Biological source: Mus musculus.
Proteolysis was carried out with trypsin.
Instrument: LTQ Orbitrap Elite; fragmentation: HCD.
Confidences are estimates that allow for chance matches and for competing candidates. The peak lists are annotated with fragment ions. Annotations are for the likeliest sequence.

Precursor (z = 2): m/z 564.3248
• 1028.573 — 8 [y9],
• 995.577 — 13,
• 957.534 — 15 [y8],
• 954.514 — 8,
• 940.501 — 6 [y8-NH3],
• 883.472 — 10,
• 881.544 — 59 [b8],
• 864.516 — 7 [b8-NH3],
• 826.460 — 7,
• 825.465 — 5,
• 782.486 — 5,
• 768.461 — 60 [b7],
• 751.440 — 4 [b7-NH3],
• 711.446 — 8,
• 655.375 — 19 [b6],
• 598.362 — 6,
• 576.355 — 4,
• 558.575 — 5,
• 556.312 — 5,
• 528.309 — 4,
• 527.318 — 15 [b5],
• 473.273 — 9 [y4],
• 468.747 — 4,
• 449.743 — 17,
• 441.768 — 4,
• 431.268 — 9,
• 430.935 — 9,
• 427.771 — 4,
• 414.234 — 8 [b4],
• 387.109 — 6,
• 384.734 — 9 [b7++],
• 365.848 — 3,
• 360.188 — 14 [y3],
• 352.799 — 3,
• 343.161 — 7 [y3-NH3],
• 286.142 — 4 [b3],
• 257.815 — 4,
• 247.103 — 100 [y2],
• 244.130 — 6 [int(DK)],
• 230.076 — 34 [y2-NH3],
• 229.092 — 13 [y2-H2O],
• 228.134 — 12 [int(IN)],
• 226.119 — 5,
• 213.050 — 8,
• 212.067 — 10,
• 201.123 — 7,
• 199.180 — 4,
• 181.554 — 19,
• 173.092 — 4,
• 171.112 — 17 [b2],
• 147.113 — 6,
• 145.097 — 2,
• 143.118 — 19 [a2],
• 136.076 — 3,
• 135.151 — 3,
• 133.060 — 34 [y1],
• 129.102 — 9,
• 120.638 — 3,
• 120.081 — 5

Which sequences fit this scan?
VADKIQLINN [99%]

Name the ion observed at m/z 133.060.
The peak at m/z 133.060 is assigned to y1, which represents the last residue (N), charge 1+.

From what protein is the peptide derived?
Phosphoglycerate kinase 1 (Pgk1, P09411), residues 217 to 226.